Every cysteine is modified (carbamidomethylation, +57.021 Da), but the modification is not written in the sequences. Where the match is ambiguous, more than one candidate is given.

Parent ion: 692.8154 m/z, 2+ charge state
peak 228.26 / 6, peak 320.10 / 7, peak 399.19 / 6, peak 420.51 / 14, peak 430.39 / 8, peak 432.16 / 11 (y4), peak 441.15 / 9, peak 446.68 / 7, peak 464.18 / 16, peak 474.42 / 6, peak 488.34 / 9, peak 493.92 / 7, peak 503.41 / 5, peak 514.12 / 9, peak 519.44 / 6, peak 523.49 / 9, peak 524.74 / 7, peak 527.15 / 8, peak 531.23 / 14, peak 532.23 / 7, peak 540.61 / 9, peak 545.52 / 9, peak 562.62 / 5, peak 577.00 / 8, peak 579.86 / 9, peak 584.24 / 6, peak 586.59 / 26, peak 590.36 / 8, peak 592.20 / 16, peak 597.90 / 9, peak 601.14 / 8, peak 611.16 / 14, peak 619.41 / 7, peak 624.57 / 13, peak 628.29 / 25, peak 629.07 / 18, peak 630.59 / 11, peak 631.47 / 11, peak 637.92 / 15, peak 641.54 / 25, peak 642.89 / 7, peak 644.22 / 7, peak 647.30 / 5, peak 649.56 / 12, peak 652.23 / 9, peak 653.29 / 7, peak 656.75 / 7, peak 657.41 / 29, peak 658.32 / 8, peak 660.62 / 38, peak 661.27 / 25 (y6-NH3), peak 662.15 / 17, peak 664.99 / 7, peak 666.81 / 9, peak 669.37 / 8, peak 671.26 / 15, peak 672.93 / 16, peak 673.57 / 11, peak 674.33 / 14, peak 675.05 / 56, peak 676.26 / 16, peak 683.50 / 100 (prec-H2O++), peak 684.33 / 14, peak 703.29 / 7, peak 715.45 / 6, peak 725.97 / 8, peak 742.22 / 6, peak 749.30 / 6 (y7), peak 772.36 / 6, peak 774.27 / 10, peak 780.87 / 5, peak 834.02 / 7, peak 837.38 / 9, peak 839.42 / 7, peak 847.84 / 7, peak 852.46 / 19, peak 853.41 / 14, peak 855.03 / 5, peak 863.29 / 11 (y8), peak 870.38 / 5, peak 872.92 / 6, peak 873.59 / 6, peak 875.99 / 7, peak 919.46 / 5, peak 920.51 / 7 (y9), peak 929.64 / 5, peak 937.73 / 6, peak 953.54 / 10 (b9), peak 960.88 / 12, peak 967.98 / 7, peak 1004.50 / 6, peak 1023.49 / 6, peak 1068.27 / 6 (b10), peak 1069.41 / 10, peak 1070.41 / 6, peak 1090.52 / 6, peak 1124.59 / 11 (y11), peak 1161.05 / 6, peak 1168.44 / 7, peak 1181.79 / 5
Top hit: YPGM[Oxidation]GNAVM[Oxidation]DLGK
Match confidence: 95%
Also possible: none
Mods: oxidation on M4 and oxidation on M9
Elemental formula: C58H93N15O20S2
Theoretical neutral mass: 1383.6163 Da
Precursor error: -0.0 ppm
Bonds covered: 6 of 12
Precursor neutral mass: 1383.616 Da

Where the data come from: The sample analysed here came from Ceratopteris richardii. Native protein complexes of fern (Ceratopteris richardii) frond extract were separated by size exclusion chromatography to profile co-fractionating proteins. Runs are consecutive fractions of a single separation, with no treatment comparison. For digestion, trypsin was used. Acquired on Orbitrap Fusion. Expect fragment mass errors of up to 0.5 m/z.